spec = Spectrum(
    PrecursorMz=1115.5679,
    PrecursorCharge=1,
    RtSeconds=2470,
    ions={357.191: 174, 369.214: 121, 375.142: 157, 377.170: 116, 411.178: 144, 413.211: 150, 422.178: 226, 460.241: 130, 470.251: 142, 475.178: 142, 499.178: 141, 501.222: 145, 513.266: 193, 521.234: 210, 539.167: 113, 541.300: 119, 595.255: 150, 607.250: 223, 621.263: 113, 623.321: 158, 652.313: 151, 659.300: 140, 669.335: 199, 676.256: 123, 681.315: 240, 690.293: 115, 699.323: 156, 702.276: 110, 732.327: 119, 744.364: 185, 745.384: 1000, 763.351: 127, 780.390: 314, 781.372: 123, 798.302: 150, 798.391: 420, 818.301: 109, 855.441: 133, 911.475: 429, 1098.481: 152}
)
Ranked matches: {"LEQPSGSVLW": "high"}
Molecular formula: C51H78N12O16
Calculated monoisotopic mass: 1114.5659 Da
Mass error: -4.7 ppm
Explained intensity: 41%
Backbone bonds with an ion: 4 of 9
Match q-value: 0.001
Assignments: 541.300 internal PSGSVL; 595.255 b(6)-NH3; 681.315 b(7)-H2O; 699.323 b(7); 745.384 y(7); 780.390 b(8)-H2O; 781.372 b(8)-NH3; 798.391 b(8); 855.441 y(8)-H2O; 911.475 b(9)

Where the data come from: The sample under study is from Homo sapiens. Recorded for this sample: material: pleural effusion cells; clinical group: epithelioid malignant pleural mesothelioma; extract: HLA class I peptides (W6/32 immunoprecipitation). A protease was not used on the sample before the peptides were measured. MS/MS acquired on Bruker Daltonics timsTOF series.